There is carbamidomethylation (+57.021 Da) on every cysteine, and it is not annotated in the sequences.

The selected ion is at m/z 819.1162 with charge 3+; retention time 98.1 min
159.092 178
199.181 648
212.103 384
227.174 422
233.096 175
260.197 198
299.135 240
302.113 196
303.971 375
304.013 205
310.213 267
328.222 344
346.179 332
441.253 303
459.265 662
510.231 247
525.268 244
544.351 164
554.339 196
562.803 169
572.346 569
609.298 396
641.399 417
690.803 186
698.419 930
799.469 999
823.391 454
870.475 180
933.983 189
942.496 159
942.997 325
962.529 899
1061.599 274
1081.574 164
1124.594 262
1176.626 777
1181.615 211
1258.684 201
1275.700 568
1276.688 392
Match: IITMLPSNPNVVDVYTGPNGILK
Estimated probability: 99%
Modifications: none; Molecular formula: C111H183N27O33S; Explained intensity: 82%; Neutral mass: 2454.327 Da; Residues whose order the peaks leave open: P6-N8, P9-N10, N19-I21, L22-K23
Peak assignments: {"y2": 260.20, "y5": 544.35, "y6": 641.40, "y7": 698.42, "y8": 799.47, "y9": 962.53, "y10": 1061.60, "y11": 1176.63, "y12": 1275.70, "y18(2+)": 942.50, "b2": 227.17, "b3": 328.22, "b4": 459.27, "b5": 572.35, "b8": 870.48, "b10": 1081.57, "y12-NH3": 1258.68, "y18-NH3(2+)": 933.98, "b3-H2O": 310.21, "b4-H2O": 441.25, "b5-H2O": 554.34, "a2": 199.18, "NP internal": 212.10, "TM internal": 233.10, "PSN internal": 299.14, "ITM internal": 346.18, "PSNPN internal": 510.23, "PNVVD internal": 525.27, "PSNPNV internal": 609.30, "y18(2+) M+1": 943.00}

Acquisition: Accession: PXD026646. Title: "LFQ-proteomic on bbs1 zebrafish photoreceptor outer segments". Source organism: Danio rerio. Conditions of this sample: material: photoreceptor outer segments (retina); genotype: wild type sibling; time: adult, 5 months; extract: sucrose gradient enriched outer segments. Proteolytic enzyme: trypsin. Run on Q Exactive HF, fragmented with HCD.